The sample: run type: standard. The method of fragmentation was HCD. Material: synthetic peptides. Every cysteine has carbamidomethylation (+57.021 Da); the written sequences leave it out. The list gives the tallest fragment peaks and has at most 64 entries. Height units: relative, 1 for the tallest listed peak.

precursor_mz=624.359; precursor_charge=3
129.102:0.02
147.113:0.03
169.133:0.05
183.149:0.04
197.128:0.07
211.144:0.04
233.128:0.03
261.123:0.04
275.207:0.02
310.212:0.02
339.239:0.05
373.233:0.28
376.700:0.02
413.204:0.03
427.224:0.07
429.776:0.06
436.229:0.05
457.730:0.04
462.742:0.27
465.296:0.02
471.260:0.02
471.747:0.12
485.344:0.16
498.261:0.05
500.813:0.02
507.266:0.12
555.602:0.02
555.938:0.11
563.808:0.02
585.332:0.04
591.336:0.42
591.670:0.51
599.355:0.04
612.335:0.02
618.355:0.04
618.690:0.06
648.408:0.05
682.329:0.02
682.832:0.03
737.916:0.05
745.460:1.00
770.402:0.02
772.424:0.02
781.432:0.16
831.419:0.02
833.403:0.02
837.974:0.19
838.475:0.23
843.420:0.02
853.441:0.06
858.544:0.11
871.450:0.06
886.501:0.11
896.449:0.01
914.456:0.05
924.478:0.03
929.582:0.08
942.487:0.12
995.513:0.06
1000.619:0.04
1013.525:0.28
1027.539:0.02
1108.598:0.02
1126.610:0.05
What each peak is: 129.102 = y1-H2O, 147.113 = y1, 169.133 = a2, 183.149 = internal PL-CO, 197.128 = b2, 211.144 = internal PL, 233.128 = internal PY-CO, 261.123 = internal PY, 275.207 = y2, 310.212 = b3, 339.239 = internal PLK, 373.233 = y6^2, 429.776 = y7^2, 465.296 = y8^2, 471.260 = internal LPYP, 485.344 = y4, 500.813 = y9^2, 591.336 = y17^3, 591.670 = y17^3 M+1, 599.355 = internal PYPLK, 612.335 = b6, 618.355 = p-H2O^3, 618.690 = p-H2O^3 M+1, 648.408 = y5, 737.916 = y14^2, 745.460 = y6, 770.402 = b8, 772.424 = y15-H2O^2, 781.432 = y15^2, 837.974 = y16^2, 838.475 = y16^2 M+1, 853.441 = b9-H2O, 858.544 = y7, 871.450 = b9, 886.501 = y17^2, 924.478 = b10-H2O, 929.582 = y8, 942.487 = b10, 995.513 = b11-H2O, 1000.619 = y9, 1013.525 = b11, 1108.598 = b12-H2O, 1126.610 = b12
Candidates, best first:
#1 VPLSSQTGTAALPYPLKK, 99%
Formula: C86H143N21O25
Intensity explained: 81%
Bond coverage: 14 of 17